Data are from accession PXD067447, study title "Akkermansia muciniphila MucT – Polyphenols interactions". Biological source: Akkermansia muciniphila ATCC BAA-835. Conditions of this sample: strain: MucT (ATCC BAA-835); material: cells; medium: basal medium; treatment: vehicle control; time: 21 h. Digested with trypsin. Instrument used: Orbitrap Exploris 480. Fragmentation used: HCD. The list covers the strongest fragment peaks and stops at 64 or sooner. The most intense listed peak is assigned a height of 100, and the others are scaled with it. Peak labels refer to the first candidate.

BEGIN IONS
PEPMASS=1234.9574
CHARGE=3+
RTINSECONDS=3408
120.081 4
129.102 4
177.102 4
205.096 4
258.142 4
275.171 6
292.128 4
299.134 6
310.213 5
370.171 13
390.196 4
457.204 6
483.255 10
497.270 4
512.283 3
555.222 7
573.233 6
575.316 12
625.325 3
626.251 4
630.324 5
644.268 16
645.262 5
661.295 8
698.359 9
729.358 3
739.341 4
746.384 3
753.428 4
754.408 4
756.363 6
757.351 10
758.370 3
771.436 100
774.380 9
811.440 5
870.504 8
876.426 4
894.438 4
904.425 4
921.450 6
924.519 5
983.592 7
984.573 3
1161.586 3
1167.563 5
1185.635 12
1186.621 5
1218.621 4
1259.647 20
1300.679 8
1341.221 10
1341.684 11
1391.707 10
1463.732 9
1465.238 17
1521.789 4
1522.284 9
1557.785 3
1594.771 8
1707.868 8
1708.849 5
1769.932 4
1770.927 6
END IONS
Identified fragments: 120.081 [imm. F]; 129.102 [y1-H2O]; 177.102 [a2]; 205.096 [b2]; 258.142 [y2-NH3]; 275.171 [y2]; 292.128 [b3]; 299.134 [internal PSN]; 310.213 [internal PVL]; 370.171 [internal PSNA]; 390.196 [y3]; 483.255 [internal PSNAL]; 497.270 [internal PVGKD]; 573.233 [b6-NH3]; 575.316 [y5]; 625.325 [internal PVGKDQ]; 630.324 [internal PSNALF]; 644.268 [b7-NH3]; 661.295 [b7]; 746.384 [a8]; 753.428 [y7-H2O]; 754.408 [y7-NH3]; 756.363 [b8-H2O]; 757.351 [b8-NH3]; 771.436 [y7]; 774.380 [b8]; 870.504 [y8]; 904.425 [b9-NH3]; 921.450 [b9]; 983.592 [y9]; 1161.586 [y21++]; 1167.563 [b11-H2O]; 1185.635 [y11]; 1259.647 [y23++]; 1300.679 [y12]; 1391.707 [y25++]; 1463.732 [y13]; 1465.238 [y26++]; 1521.789 [y27++]; 1522.284 [y27++ M+1]; 1594.771 [y14]; 1707.868 [y15]
Proposed sequence: GFSPSNALFTYPVLMAADILMYDSDLVPVGKDQK
Assignment confidence: firm
Monoisotopic mass: 3701.8361 Da
Precursor mass error: +3.8 ppm
Matched intensity: 78%
Cleavages seen: 18 of 33
Source protein: Tryptophan--tRNA ligase (trpS, B2ULC6)
Position in protein: 114-147
Species: Akkermansia muciniphila
Stretches of unproven order: G1-F2, P4-A7, T10-Y11, P12-V13, L14-I19, S24-D25, P28-V29, G30-K31, Q33-K34